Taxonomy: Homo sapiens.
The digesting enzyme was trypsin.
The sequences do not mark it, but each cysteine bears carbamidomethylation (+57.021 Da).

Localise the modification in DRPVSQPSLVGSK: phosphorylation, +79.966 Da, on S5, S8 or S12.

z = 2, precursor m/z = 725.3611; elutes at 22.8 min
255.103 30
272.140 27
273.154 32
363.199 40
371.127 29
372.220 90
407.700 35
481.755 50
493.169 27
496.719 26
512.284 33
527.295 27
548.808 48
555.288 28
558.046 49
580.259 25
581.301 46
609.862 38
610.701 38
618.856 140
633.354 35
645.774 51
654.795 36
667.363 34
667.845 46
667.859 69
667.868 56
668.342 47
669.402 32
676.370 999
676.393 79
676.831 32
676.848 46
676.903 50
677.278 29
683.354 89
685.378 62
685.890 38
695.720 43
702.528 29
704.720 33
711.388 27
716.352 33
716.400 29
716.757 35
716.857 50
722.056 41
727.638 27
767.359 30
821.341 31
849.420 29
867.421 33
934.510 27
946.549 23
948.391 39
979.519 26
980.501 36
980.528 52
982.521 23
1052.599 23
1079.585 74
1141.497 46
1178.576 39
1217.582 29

A fit to b8 at 867.421, b9 at 980.528 and b10 at 1079.585 is obtained with S12 and not with S8. The signal assigned to b6 at 683.354, b9 at 980.528 and b10 at 1079.585 is compatible with S12 and not with S5. Site assignment: S12 (DRPVSQPSLVGS(+79.97)K).

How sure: very strong
Fragment assignments: 371.127 is y3, 767.359 is y7, 1178.576 is y11, 667.845 is y12^2, 272.140 is b2, 555.288 is b5, 683.354 is b6, 867.421 is b8, 980.528 is b9, 1079.585 is b10, 273.154 is y3-H3PO4, 372.220 is y4-H3PO4, 669.402 is y7-H3PO4, 618.856 is y12-H3PO4^2, 849.420 is b8-H2O, 481.755 is b9-H2O^2, 527.295 is a5, 676.370 is prec-H3PO4^2, 716.352 is prec-H2O^2, 716.857 is prec-NH3^2, 668.342 is y12^2 M+1